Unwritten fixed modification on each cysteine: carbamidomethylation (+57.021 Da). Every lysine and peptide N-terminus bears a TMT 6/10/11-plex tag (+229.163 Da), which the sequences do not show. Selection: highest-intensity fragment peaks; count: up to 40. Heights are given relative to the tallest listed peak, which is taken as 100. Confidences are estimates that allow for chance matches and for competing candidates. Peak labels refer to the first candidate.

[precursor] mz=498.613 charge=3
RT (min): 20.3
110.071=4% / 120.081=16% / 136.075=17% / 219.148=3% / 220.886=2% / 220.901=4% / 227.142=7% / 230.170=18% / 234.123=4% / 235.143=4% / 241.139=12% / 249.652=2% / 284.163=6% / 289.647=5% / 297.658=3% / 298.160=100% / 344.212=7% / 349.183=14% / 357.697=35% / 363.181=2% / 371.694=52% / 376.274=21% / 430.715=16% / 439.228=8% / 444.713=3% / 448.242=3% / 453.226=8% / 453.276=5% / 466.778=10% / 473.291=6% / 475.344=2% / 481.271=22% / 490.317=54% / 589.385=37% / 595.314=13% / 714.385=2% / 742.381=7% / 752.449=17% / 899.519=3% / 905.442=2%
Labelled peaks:
y1 376.274
y2 490.317
y3 589.385
y4 752.449
y5 899.519
b1 344.212
b2 481.271
b2++ 241.139
b3 595.314
b3++ 298.160
b4 742.381
b4++ 371.694
b5 905.442
b5++ 453.226
y2-NH3 473.291
b3-NH3++ 289.647
b4-NH3++ 363.181
b5-NH3++ 444.713
a2 453.276
a4 714.385
imm. H 110.071
imm. F 120.081
imm. Y 136.075
whole tag 230.170
Putative peptide: NHNFYVNK
Probability: 99%
Modifications: only the fixed ones; Molecular formula: C63[13C]8H106N16[15N]2O17; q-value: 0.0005; Order not shown by the fragments: none

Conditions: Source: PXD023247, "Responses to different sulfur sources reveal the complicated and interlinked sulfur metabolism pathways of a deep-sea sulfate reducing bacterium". Sample source (organism): Oceanidesulfovibrio marinus. Sample details: run type: fraction series; strain: CS1; material: cells. Proteolysis was carried out with trypsin. Run on Q Exactive Plus, fragmented with HCD.